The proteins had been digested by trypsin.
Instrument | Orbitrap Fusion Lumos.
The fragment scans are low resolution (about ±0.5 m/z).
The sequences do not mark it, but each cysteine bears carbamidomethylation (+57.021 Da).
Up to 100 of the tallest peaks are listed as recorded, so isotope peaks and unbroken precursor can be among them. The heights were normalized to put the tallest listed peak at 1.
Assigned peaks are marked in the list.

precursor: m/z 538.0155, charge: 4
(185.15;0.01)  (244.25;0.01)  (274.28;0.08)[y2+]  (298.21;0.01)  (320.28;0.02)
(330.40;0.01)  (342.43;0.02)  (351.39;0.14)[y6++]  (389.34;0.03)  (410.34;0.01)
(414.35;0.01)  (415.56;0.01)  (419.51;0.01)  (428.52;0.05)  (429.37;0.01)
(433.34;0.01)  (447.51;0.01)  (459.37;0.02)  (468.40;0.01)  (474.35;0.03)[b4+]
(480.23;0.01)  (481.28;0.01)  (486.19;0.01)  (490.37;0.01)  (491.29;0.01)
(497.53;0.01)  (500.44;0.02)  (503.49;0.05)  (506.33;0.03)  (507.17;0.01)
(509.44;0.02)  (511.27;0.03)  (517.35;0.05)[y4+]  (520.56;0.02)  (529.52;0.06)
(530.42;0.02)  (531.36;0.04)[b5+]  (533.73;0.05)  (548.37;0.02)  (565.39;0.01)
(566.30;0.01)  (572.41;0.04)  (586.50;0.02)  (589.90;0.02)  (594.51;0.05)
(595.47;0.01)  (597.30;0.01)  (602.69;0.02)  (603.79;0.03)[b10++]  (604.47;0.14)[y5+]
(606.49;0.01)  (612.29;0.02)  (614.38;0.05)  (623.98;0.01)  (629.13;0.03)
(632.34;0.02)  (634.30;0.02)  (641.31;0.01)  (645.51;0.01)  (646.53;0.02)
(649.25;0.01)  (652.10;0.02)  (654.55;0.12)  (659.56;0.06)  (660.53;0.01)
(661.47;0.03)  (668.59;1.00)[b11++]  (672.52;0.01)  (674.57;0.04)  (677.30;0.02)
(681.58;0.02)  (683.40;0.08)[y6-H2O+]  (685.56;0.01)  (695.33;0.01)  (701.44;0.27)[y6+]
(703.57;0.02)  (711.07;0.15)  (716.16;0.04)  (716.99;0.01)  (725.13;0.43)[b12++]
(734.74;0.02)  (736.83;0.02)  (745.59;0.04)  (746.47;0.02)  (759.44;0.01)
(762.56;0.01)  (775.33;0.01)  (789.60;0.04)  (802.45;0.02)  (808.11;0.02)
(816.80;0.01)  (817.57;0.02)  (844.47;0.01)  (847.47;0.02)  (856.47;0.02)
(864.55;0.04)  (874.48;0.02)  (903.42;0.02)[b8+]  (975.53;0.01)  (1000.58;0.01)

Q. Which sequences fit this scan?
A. RYPGGQEDRFEIPSQDVR, 99%

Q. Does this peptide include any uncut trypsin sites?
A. Number missed: 2, directly after R1 and R9.